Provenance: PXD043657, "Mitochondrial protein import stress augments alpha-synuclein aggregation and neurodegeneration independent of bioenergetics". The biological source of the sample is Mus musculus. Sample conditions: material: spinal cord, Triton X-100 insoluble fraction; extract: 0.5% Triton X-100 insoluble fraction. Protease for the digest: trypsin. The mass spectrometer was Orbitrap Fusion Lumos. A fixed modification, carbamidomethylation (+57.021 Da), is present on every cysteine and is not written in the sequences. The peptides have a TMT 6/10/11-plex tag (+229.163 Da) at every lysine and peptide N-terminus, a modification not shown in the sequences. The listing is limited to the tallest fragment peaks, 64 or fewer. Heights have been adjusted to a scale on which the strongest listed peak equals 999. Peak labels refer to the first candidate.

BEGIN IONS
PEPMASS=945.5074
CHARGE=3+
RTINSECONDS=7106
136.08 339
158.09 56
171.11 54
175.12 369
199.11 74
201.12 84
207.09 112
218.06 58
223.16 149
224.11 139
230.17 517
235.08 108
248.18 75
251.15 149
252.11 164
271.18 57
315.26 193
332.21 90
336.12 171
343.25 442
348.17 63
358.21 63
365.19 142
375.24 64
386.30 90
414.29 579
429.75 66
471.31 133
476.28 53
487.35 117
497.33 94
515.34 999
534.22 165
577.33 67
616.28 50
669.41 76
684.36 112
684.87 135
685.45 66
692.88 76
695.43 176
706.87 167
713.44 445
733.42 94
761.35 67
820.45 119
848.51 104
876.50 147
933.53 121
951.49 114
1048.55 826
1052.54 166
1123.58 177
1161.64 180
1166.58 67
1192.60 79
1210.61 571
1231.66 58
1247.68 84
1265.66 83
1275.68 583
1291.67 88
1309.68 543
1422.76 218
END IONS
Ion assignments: 136.08 [imm. Y], 158.09 [y1-NH3], 171.11 [int(TP-CO)], 175.12 [y1], 199.11 [int(TP)], 201.12 [int(VT)], 223.16 [int(HL-CO)], 224.11 [int(NH-CO)], 230.17 [cleaved tag], 251.15 [int(HL)], 252.11 [int(NH)], 271.18 [y2-NH3], 315.26 [a1], 336.12 [int(YGD)], 343.25 [b1], 358.21 [y3-NH3], 365.19 [int(LNH)], 375.24 [y3], 386.30 [a2], 414.29 [b2], 476.28 [y4], 487.35 [a3], 497.33 [b3-H2O], 515.34 [b3], 534.22 [int(PTYGD)], 577.33 [y5], 685.45 [a5], 695.43 [b5-H2O], 706.87 [b11++], 713.44 [b5], 733.42 [y7], 820.45 [y8], 848.51 [a6], 876.50 [b6], 933.53 [b7], 951.49 [y9], 1048.55 [b8], 1052.54 [y10], 1123.58 [y11], 1161.64 [b9], 1192.60 [y12-H2O], 1210.61 [y12], 1247.68 [a10], 1275.68 [b10], 1291.67 [y13-H2O], 1309.68 [y13], 1422.76 [y14]
Top candidate: LATPTYGDLNHLVSATMSGVTTSLR
Est. probability: 99%
Also possible: none
Modified residues: only the fixed ones
Elemental formula: C120[13C]4H205N32[15N]O40S
Matched intensity: 88%
Bonds covered: 21 of 24
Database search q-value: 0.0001
Species: Mus musculus
Precursor neutral mass: 2833.500 Da
Residues whose order the peaks leave open: P4-T5, G19-V20, S23-L24